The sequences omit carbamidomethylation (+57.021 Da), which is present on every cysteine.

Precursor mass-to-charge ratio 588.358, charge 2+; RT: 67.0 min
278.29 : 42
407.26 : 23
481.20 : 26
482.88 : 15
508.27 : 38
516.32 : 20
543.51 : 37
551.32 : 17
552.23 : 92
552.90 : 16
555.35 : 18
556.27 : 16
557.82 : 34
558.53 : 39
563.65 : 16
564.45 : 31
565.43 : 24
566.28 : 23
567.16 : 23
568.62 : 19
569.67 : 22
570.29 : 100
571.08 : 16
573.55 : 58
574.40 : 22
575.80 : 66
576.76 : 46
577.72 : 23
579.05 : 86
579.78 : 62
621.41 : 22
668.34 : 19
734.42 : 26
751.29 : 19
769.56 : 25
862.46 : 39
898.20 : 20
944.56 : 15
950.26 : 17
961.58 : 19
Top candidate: TLVQILTEPR(+6.02), probability 0.99
Chemical formula: C46[13C]6H92N14O16
Backbone bonds with an ion: 7 of 9
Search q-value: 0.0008
Protein match: ATP-dependent clpX-like chaperone, mitochondrial (Clpx, Q9JHS4)
Organism: Mus musculus
Identified fragments:
ion	m/z
y2	278.29
y3	407.26
y4	508.27
b5	555.35
prec-H2O 2+	579.05
y5	621.41
b6	668.34
y6	734.42
b7	769.56
y7	862.46
y8-NH3	944.56
y8	961.58

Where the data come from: The sample was obtained from Mus musculus. Conditions of this sample: strain: TtT/GF; material: cultured cells; silac mix: vehicle (light) and TGFβ (heavy); fraction: fraction 10. Protease for the digest: trypsin. Note that the instrument was LTQ Orbitrap. Fragment masses are of low resolution, good to about 0.5 m/z.